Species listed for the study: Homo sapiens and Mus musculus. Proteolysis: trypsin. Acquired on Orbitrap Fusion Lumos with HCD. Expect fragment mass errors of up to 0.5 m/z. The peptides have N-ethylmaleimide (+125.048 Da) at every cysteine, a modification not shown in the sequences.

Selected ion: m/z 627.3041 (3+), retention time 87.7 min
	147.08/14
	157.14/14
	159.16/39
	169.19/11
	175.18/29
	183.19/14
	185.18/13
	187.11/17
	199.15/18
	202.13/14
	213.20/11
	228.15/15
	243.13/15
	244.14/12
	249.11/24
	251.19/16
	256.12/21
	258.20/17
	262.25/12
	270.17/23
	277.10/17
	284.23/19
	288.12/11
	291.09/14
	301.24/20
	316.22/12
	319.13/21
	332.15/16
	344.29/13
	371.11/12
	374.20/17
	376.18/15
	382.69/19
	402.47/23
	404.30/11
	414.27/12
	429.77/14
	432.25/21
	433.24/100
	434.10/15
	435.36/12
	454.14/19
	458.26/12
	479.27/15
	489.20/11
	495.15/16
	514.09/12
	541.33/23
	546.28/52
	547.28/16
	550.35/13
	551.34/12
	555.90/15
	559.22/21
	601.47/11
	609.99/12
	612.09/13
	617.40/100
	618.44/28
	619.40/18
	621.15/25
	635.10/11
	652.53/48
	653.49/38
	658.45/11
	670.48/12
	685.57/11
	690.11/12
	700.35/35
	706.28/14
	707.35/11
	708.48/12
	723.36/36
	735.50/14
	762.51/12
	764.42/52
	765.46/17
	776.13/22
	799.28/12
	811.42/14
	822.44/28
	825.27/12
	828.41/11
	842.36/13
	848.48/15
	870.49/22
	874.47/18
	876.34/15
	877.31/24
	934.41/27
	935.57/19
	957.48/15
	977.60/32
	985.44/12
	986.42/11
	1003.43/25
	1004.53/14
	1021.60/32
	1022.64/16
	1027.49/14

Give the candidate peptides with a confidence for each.
- SSLNSSPWSGLM[Oxidation]ALGNSR 0.99

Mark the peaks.
- a(2), 147.08
- b(2)-H2O or y(1)-H2O, 157.14
- immonium W, 159.16
- y(1) or b(2), 175.18
- y(2), 262.25
- b(3)-H2O, 270.17
- b(3), 288.12
- y(3), 376.18
- y(4), 433.24
- y(4) isotope, 434.10
- b(5), 489.20
- y(5), 546.28
- y(5) isotope, 547.28
- y(6), 617.40
- y(6) isotope, 618.44
- y(12)++, 652.53
- y(7), 764.42
- y(7) isotope, 765.46
- y(8), 877.31
- y(9), 934.41
- y(9) isotope, 935.57
- b(10), 1003.43
- b(10) isotope, 1004.53
- y(10), 1021.60
- y(10) isotope, 1022.64